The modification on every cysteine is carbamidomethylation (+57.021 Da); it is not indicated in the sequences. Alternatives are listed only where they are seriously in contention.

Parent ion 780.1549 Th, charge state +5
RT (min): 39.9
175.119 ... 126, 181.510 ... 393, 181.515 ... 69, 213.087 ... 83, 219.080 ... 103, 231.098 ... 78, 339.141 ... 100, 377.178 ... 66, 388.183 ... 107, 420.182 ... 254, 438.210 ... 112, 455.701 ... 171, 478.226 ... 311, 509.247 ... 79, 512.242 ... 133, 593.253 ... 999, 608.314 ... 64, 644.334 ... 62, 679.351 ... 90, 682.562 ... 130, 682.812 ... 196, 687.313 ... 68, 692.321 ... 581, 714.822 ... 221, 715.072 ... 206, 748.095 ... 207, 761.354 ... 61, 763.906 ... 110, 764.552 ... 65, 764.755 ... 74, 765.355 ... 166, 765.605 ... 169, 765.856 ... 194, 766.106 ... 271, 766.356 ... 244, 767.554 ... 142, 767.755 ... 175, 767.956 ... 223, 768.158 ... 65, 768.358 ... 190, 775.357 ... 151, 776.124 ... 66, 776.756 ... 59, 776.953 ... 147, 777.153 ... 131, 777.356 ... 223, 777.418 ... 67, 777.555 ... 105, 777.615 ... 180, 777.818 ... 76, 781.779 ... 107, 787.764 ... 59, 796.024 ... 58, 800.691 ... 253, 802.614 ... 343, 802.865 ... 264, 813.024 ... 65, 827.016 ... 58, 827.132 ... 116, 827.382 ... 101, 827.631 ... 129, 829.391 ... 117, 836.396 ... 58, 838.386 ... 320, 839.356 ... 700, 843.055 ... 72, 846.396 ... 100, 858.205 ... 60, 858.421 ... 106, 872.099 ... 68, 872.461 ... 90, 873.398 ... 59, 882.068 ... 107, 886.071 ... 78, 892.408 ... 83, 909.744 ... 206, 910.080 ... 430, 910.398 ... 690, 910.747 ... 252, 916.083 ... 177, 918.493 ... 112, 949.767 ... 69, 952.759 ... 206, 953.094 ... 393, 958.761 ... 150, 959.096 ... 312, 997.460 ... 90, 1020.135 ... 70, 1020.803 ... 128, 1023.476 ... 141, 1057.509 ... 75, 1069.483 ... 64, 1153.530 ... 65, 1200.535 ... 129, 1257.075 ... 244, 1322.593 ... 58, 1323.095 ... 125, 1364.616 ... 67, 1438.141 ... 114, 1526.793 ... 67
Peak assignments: y1 +R 175.12 | y3 +SD 377.18 | y4 +T 478.23 | y5 +D 593.25 | y6 +V 692.32 | y7 +M(ox) 839.36 | y7++ 420.18 | y8 +A 910.40 | y8++ 455.70 | y9 +L 1023.48 | y9++ 512.24 | b3 +NSH 339.14 | b4 +V 438.21 | b5 +A 509.25 | b6 +V 608.31 | b7 +A 679.35 | b22++ 1200.54 | b22+++ 800.69 | b23++ +L 1257.08 | b23+++ 838.39 | b24++ +M 1322.59 | b24+++ 882.07 | b26+++ +TE 958.76 | b28+++ +LA 1020.14 | y7-CH4SO 775.36 | y7-CH4SO++ 388.18 | y8-CH4SO 846.40 | b25-NH3++ 1364.62 | precursor-NH3^5 776.76 | precursor-NH3^5 13C 776.95 | precursor-NH3^5 13C2 777.15 | precursor-NH3^5 13C3 777.36 | b26+++ 13C 959.10 | b24++ 13C 1323.10
Leading candidate: NSHVAVAIDKDLYVM(ox)MGDHDGDLMTELAM(ox)VDTSDR
Confidence: 50%
Other possibilities: NSHVAVAIDKDLYVMM(ox)GDHDGDLMTELAM(ox)VDTSDR (35%)
The site of the modification is ambiguous.
Observed mass: 3895.738 Da

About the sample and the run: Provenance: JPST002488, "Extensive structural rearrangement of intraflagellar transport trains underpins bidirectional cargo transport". Sample source (organism): Chlamydomonas reinhardtii. Conditions of this sample: strain: CC-4422 (dhc1b-3, mt+); genotype: dhc1b-3 temperature-sensitive dynein-2 heavy chain mutant; material: cilia; treatment: 34 °C for 10 hours, in situ DSSO cross-linking; medium: Tris-acetate-phosphate (TAP); extract: DSSO cross-linked peptides, size exclusion chromatography fraction; fraction: SEC A4. Peptides were generated by digestion with trypsin. Measurements were performed with Orbitrap Eclipse as the instrument.